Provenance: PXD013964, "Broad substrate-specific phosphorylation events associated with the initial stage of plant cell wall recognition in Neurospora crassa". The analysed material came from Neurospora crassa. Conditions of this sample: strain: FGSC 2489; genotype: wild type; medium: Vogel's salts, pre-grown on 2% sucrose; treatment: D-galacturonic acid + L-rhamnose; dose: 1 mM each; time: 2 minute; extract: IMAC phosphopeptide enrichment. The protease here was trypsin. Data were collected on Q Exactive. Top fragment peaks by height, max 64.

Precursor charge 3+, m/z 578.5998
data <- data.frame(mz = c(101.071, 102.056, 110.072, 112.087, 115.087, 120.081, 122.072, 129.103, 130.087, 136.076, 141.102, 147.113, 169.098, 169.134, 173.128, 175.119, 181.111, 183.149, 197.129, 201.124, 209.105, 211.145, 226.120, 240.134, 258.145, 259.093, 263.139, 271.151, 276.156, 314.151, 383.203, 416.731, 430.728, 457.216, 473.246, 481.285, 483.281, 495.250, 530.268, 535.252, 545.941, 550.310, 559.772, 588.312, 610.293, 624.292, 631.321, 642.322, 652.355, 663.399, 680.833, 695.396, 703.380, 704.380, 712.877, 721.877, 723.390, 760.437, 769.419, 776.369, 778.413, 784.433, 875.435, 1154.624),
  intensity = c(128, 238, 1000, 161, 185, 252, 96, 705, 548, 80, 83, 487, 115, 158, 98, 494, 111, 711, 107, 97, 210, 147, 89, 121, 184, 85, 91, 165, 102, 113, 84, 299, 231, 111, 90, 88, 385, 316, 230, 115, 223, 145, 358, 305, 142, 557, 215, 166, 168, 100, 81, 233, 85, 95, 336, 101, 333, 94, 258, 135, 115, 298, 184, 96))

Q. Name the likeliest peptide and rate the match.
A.
1. AAS[+79.9663]RLGNAHEEELEK (prob. 0.99)

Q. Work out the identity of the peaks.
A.
imm(E) 102.056
imm(H) 110.072
imm(R-NH3) 112.087
a2 115.087
y1-H2O 129.103
y1-NH3 130.087
y1 147.113
y2-H2O 258.145
y2 276.156
b9-H3PO4^2 430.728
y7^2 457.216
b5-H3PO4 481.285
b10-H3PO4^2 495.250
precursor-H3PO4^3 545.941
b11-H3PO4^2 559.772
b12-H3PO4^2 624.292
b7-H3PO4 652.355
b13-H3PO4^2 680.833
b8-H3PO4 723.390
y6 776.369

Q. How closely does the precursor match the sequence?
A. With a calculated m/z of 578.6000, the error comes to -0.3 ppm.

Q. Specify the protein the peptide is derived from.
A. CAP-Gly domain-containing protein (NCU07400, Q7S1L4), residues 344 to 358.